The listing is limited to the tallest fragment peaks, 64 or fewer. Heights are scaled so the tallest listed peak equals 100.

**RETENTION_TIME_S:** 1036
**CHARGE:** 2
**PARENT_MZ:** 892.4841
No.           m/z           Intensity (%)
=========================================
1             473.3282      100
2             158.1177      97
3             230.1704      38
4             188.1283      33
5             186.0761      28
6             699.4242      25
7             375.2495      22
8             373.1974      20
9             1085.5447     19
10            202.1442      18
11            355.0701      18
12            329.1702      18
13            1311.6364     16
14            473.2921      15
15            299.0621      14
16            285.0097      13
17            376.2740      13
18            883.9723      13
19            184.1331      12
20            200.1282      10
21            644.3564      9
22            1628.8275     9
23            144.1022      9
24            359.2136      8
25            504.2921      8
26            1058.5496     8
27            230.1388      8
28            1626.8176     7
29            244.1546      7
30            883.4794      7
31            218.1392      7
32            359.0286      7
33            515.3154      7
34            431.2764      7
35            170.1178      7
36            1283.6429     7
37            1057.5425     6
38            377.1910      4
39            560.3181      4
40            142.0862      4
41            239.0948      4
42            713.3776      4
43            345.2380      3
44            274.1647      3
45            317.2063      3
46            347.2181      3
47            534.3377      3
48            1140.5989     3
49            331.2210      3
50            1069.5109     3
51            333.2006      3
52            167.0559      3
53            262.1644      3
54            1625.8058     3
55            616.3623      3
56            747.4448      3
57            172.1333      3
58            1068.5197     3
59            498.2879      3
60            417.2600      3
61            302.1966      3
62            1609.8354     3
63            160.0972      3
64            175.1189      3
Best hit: (+229.16)-EREPGSAEPEPK(+229.16)
Reliability: 98%
PTMs: a TMT 6/10/11-plex tag on the N-terminus and a TMT 6/10/11-plex tag on K12
Monoisotopic mass: 1782.9518 Da
Share of listed intensity explained: 39%
Cleavages seen: 6 of 11
Protein's organism: Mus musculus
Observed mass: 1782.954 Da
Order not shown by the fragments: P4-E8, P9-E10
Matched peaks: cleaved tag = 230.1704; a1 = 331.2210; b1 = 359.2136; y1 = 376.2740; y2 = 473.3282; b2-NH3 = 498.2879; b2 = 515.3154; a3 = 616.3623; b3 = 644.3564; y4 = 699.4242; y11(2+) = 713.3776; precursor-H2O(2+) = 883.4794; precursor-NH3(2+) = 883.9723; a8 = 1057.5425; a8 13C = 1058.5496; b8-NH3 = 1068.5197; b8 = 1085.5447; y9 = 1140.5989; a10 = 1283.6429; b10 = 1311.6364

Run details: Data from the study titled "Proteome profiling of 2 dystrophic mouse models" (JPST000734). The sample under study is from Mus musculus. Sample conditions: strain: C57BL/6 background; material: tibialis anterior muscle; health: mixed: healthy and Duchenne muscular dystrophy models; time: 80 weeks of age; multiplexed genotypes: wild type, mdx, mdx52 (3 mice each); fraction: IEF fraction 48. Proteins were proteolysed with trypsin. The instrument was Q Exactive, and the fragmentation method was HCD.